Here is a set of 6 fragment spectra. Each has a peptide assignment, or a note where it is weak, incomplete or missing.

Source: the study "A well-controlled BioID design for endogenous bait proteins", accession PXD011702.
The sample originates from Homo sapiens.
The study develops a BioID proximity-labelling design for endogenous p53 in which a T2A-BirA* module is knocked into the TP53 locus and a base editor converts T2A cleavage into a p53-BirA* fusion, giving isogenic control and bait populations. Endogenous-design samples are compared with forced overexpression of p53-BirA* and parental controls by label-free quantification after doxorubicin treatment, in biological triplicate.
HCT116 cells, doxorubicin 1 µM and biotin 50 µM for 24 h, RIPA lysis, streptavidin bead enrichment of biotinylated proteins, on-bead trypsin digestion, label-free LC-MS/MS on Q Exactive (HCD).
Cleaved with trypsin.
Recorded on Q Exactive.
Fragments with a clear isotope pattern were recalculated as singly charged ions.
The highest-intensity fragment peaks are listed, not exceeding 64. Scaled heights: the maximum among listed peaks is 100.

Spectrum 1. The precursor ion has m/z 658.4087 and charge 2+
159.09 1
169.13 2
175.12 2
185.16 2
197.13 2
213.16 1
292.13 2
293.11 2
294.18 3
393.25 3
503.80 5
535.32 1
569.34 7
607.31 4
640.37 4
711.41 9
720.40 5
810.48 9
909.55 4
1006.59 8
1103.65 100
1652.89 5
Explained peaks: y1 +R (175.12), y5 (569.34), y6 +A (640.37), y7 +A (711.41), y8 +V (810.48), y9 +V (909.55), y10 +P (1006.59), y10++ (503.80), y11 +P (1103.65), b2 +VI (213.16), a2 (185.16), internal PV-CO (169.13), internal PV (197.13), internal PPV (294.18), internal PPVV (393.25), internal PPVVAA (535.32)
Possible identities:
* VIPPVVAAPPSLR - 99%
From protein: E1A-binding protein p400 (EP400, Q96L91)
Position in protein: 1834-1846

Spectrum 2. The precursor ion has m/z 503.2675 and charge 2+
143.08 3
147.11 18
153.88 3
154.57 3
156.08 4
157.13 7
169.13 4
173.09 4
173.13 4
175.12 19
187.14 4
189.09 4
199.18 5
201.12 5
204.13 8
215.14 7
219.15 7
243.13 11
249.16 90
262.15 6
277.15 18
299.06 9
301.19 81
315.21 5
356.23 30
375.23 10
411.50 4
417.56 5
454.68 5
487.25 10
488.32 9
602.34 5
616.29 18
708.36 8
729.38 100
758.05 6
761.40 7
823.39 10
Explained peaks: y1 +K (147.11), y2 +G (204.13), y3 +P (301.19), y5 +GE (487.25), y6 +E (616.29), y7 +L (729.38), b2 +YI (277.15), a2 (249.16), internal LE-CO (215.14), internal LE (243.13)
Possible identities:
* YILEGEPGK - 99%
From protein: Signal recognition particle subunit SRP68 (SRP68, Q9UHB9)
Position in protein: 364-372

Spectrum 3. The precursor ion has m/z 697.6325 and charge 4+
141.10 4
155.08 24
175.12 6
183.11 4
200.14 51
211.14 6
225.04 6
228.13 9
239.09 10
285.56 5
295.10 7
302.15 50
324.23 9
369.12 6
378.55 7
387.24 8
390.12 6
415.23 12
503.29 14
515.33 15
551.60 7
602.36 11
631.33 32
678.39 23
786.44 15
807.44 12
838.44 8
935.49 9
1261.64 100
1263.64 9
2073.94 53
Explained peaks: y1 +R (175.12), y5 (515.33), y6 +Y (678.39), y7 +E (807.44), y8 +Q (935.49), y12 (1261.64), y12++ (631.33), y16++ (838.44), b2 +NI (228.13), a2 (200.14), internal PG (155.08), internal IP (211.14), internal PGF (302.15), internal IPL (324.23), internal PGFL (415.23)
Possible identities:
* NIPLITFVDVPGFLPGTAQEYGGIIR - 90%
From protein: Propionyl-CoA carboxylase beta chain, mitochondrial (PCCB, P05166)
Position in protein: 385-410

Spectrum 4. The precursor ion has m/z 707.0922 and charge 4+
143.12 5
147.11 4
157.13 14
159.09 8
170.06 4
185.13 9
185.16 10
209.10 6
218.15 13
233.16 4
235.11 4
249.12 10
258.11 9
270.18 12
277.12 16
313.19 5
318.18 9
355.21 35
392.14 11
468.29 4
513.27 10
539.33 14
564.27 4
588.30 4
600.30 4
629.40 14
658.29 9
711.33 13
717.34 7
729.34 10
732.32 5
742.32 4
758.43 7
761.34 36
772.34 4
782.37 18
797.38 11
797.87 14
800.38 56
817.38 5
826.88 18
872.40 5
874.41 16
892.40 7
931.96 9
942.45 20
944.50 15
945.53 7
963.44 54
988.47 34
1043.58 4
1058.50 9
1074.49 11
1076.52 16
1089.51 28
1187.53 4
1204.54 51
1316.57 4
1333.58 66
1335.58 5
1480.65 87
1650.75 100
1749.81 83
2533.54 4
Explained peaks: none
Possible identities: unassigned

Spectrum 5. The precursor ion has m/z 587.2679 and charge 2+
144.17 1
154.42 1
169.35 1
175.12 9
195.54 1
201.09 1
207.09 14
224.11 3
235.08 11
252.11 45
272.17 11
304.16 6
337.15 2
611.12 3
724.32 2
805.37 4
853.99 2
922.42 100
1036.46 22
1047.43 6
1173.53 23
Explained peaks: y1 +R (175.12), y2 +E (304.16), y5 +QYE (724.32), y7 +PT (922.42), y8 +N (1036.46), b2 +HN (252.11), b2-NH3 (235.08), a2 (224.11), precursor (1173.53)
Possible identities:
* HNPTQYEER - 99%
From protein: Integrin-linked kinase-associated serine/threonine phosphatase 2C (ILKAP, Q9H0C8)
Position in protein: 260-268

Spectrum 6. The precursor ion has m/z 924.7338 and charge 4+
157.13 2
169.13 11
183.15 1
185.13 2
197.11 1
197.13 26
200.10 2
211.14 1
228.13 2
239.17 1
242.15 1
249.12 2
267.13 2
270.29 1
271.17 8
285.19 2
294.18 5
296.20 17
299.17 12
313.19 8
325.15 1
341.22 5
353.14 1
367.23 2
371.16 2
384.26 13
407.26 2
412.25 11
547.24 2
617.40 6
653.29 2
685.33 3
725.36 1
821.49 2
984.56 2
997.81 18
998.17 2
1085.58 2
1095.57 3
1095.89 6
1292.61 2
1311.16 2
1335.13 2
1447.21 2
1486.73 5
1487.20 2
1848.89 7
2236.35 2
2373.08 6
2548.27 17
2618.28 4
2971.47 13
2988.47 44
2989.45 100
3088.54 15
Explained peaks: y2 +FK (294.18), y3 +I (407.26), y5 +PI (617.40), y7 +GF (821.49), y8 +Y (984.56), y22 (2548.27), y27 (2989.45), y28 +V (3088.54), y30+++ +PV (1095.57), b2 +IA (185.13), b4 +AG (313.19), b5 +V (412.25), y27-H2O (2971.47), y27-NH3++ (1486.73), a2 (157.13), a4 (285.19), a5 (384.26), internal VP-CO (169.13), internal PI-CO (183.15), internal VP (197.13), internal AAG (200.10), internal PI (211.14), internal AGV (228.13), internal VPV (296.20), internal AAGV (299.17), internal PGTD (371.16)
Possible identities:
* IAAGVPVVPGTDAPITSLHEAHEFSNTYGFPIIFK - 90%
From protein: Pyruvate carboxylase, mitochondrial (PC, P11498)
Position in protein: 160-194